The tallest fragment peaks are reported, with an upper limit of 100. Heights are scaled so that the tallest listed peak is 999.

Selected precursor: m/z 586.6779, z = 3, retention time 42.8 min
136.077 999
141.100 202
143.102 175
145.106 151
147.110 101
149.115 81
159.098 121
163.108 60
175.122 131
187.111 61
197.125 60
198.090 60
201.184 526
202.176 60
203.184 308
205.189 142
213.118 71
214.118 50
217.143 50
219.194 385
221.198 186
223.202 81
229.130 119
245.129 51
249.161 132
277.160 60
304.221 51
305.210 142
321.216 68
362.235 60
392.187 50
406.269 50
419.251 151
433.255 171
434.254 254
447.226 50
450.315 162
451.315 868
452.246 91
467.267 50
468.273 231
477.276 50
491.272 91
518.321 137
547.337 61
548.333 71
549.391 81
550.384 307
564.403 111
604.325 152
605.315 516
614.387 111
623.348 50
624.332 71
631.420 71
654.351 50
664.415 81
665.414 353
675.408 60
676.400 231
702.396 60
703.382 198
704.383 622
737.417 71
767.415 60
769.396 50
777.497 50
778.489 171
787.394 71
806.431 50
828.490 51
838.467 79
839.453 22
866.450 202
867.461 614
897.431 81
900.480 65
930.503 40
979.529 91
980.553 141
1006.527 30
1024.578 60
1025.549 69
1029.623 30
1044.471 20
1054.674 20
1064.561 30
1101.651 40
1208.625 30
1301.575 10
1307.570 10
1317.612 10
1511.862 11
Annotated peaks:
451.315: y1 +K[iTRAQ8plex]
550.384: y2 +V
665.414: y3 +D
778.489: y4 +I
434.254: b1 +[iTRAQ8plex]-E
605.315: b3 +NG
704.383: b4 +V
867.461: b5 +Y
980.553: b6 +L
1208.625: b8 +ID
839.453: a5
136.077: Y immonium
305.210: whole tag
Assignment: [iTRAQ8plex]-ENGVYLIDVK[iTRAQ8plex] (98%)
Calculated monoisotopic mass: 1757.0185 Da | Precursor error: -3.7 ppm | Share of listed intensity explained: 40% | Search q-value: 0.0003 | Source protein: Filamin-A (FLNA, P21333) | Taxon: Homo sapiens | Residues the ladder does not order: N2-G3

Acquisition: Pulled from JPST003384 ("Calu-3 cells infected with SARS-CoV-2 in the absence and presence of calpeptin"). Organism: Homo sapiens. Sample conditions: strain: Calu-3; material: cells. The peptides come from proteins digested with trypsin. Analysis was carried out on TripleTOF 5600.